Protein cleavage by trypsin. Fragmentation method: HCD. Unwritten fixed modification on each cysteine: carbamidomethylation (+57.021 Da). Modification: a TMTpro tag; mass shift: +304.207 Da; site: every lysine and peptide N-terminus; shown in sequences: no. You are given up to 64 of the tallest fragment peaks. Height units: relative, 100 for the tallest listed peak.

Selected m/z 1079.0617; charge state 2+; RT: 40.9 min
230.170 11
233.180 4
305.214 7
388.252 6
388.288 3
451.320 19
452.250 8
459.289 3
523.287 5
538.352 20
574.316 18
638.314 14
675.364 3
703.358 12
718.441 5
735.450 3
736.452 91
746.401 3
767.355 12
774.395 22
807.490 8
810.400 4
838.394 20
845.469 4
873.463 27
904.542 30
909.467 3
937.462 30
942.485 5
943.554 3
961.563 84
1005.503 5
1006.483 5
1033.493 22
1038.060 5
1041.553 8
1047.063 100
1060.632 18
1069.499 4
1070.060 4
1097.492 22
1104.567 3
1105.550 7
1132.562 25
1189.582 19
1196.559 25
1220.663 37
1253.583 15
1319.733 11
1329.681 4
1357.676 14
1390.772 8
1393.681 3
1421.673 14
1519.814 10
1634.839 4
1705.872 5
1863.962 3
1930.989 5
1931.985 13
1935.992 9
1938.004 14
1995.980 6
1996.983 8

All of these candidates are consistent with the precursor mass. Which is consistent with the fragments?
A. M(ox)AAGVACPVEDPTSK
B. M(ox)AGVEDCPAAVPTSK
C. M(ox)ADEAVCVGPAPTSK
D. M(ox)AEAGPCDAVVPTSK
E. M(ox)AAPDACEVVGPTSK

M(ox)ADEAVCVGPAPTSK, candidate C. The b and y ions that match come to 8 for A, 9 for B, 23 for C, 8 for D and 8 for E.

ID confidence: confident
Peak annotations: 305.21 is whole tag, 451.32 is y(1), 452.25 is b(1), 459.29 is b(2)-CH4SO, 523.29 is b(2), 538.35 is y(2), 574.32 is b(3)-CH4SO, 638.31 is b(3), 703.36 is b(4)-CH4SO, 718.44 is y(4)-H2O, 736.45 is y(4), 767.36 is b(4), 774.40 is b(5)-CH4SO, 807.49 is y(5), 810.40 is a(5), 838.39 is b(5), 873.46 is b(6)-CH4SO, 904.54 is y(6), 909.47 is a(6), 937.46 is b(6), 943.55 is y(7)-H2O, 961.56 is y(7), 1033.49 is b(7)-CH4SO, 1047.06 is p-CH4SO++, 1060.63 is y(8), 1069.50 is a(7), 1070.06 is p-H2O++, 1097.49 is b(7), 1132.56 is b(8)-CH4SO, 1189.58 is b(9)-CH4SO, 1196.56 is b(8), 1220.66 is y(9), 1253.58 is b(9), 1319.73 is y(10), 1357.68 is b(11)-CH4SO, 1390.77 is y(11), 1393.68 is a(11), 1421.67 is b(11), 1519.81 is y(12), 1634.84 is y(13), 1705.87 is y(14)